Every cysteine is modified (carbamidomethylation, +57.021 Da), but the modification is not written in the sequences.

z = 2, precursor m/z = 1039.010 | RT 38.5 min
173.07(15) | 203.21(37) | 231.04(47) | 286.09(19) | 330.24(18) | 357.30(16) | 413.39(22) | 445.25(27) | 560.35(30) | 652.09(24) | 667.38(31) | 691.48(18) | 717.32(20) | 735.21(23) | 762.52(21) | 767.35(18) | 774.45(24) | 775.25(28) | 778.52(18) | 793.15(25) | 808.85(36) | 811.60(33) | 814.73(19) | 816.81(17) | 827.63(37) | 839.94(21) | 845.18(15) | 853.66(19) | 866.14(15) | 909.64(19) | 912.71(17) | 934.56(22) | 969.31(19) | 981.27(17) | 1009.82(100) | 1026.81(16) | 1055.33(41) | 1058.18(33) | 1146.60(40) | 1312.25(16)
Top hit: MVVTASNDLNEETIDALNK
Certainty: 0.90
Bond coverage: 6 of 18
Measured neutral mass: 2076.005 Da
Residues the ladder does not order: M1-V2, T4-L9, N10-E12, T13-I14, A16-K19
Fragment ions: 203.21 a2, 231.04 b2, 330.24 b3, 357.30 y3-NH3, 413.39 b4-H2O, 445.25 y4, 560.35 y5, 774.45 y7, 1146.60 y10

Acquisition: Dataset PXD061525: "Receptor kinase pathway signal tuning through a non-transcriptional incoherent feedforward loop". Sample species: Arabidopsis thaliana. Sample details: treatment: mock; material: cotyledons (VISUAL assay); time: 30 min treatment; extract: anti-GFP immunoprecipitate, MAKR5 gel band 60-100 kDa. Protease used: trypsin. The spectra were recorded on Orbitrap Fusion. Fragment masses are of low resolution, good to about 0.5 m/z.